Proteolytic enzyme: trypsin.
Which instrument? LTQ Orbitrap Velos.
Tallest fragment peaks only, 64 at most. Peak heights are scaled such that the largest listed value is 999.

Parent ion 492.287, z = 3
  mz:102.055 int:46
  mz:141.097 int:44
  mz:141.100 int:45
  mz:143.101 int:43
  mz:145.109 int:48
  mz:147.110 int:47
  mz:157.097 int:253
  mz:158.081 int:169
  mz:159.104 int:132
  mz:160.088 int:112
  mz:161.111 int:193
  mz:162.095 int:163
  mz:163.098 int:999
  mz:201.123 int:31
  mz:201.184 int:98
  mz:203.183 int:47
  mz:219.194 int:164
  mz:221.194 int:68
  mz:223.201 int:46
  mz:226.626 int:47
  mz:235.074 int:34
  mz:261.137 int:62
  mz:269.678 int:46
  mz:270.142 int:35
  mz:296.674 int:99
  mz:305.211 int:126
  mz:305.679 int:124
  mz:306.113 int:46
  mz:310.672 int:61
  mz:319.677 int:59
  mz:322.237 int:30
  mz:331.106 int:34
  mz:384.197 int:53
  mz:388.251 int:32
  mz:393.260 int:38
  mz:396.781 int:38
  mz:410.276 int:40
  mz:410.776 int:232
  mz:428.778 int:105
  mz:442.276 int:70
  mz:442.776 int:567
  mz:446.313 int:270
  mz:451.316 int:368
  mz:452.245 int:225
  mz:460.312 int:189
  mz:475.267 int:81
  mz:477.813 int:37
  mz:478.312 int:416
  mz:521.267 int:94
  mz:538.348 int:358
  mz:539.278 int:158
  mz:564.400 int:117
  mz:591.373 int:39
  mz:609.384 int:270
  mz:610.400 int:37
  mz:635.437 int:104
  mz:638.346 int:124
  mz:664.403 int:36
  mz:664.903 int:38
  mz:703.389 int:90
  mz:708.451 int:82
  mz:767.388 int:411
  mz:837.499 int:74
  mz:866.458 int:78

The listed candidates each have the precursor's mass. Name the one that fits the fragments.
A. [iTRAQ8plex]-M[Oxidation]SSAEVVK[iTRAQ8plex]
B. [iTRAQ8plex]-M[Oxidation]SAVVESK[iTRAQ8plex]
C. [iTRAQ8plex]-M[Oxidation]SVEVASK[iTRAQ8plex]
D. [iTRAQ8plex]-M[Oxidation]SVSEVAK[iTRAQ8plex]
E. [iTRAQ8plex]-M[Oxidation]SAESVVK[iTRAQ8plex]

Answer: C
b and y ions matched to peaks: 3 for A, 5 for B, 11 for C, 5 for D and 3 for E.

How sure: firm
Fragment assignments: 451.316 (y1+) | 538.348 (y2+) | 269.678 (y2++) | 609.384 (y3+) | 708.451 (y4+) | 837.499 (y5+) | 452.245 (b1+) | 539.278 (b2+) | 638.346 (b3+) | 767.388 (b4+) | 866.458 (b5+) | 591.373 (y3-H2O+) | 521.267 (b2-H2O+) | 703.389 (b4-CH4SO+) | 102.055 (E immonium) | 305.211 (tag ion)